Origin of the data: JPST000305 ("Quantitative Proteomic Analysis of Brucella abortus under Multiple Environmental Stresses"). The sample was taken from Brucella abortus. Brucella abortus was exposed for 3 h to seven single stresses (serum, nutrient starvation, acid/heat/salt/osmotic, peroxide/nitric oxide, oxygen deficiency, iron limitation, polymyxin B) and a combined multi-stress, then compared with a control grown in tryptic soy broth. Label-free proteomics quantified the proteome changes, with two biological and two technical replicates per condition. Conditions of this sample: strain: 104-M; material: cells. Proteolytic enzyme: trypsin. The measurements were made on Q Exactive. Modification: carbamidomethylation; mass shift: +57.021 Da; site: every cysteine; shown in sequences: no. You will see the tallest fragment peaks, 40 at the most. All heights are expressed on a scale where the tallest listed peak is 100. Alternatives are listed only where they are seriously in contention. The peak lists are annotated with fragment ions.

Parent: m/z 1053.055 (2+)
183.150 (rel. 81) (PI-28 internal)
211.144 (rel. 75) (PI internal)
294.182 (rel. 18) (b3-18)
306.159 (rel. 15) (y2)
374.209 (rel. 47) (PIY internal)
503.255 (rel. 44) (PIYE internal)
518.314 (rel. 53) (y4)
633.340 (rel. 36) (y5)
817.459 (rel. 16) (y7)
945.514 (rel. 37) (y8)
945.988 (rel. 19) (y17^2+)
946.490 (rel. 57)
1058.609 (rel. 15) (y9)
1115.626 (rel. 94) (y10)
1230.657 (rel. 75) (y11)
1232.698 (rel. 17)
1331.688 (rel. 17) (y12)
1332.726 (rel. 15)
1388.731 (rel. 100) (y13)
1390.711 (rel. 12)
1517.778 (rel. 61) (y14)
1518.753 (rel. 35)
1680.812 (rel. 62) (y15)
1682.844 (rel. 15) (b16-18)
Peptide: ITPIYEGTN(deam)GIQAIDLVMR 0.99
Formula: C93H153N23O30S; Intensity explained: 87%; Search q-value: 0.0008; Protein match: 3-methylmercaptopropionyl-CoA dehydrogenase (BruAb1_0435, Q57EV3); Protein positions: 439-457; Species: Brucella abortus